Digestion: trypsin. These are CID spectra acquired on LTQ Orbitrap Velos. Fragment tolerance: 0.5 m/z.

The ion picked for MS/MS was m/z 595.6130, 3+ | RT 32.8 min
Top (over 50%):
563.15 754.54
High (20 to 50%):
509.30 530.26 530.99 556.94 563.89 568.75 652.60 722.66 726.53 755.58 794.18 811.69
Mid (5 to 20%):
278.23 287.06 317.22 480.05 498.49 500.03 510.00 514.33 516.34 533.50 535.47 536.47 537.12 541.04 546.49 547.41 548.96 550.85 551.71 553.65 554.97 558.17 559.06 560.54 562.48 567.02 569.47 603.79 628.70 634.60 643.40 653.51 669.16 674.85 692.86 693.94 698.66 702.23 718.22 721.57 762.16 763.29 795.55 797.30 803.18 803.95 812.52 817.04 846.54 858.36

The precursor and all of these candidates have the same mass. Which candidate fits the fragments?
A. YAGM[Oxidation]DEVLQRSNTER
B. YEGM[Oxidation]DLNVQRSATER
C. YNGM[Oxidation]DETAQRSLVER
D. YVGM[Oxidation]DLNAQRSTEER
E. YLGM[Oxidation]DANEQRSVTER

Candidate C. Series b and y, matched ions: 3 for A, 4 for B, 9 for C, 2 for D and 4 for E.

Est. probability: 95%
Annotated peaks: 278.23 is b2, 317.22 is b3-H2O, 480.05 is y8++, 516.34 is y4, 530.26 is y9++, 652.60 is y11++, 754.54 is y13++, 811.69 is y14++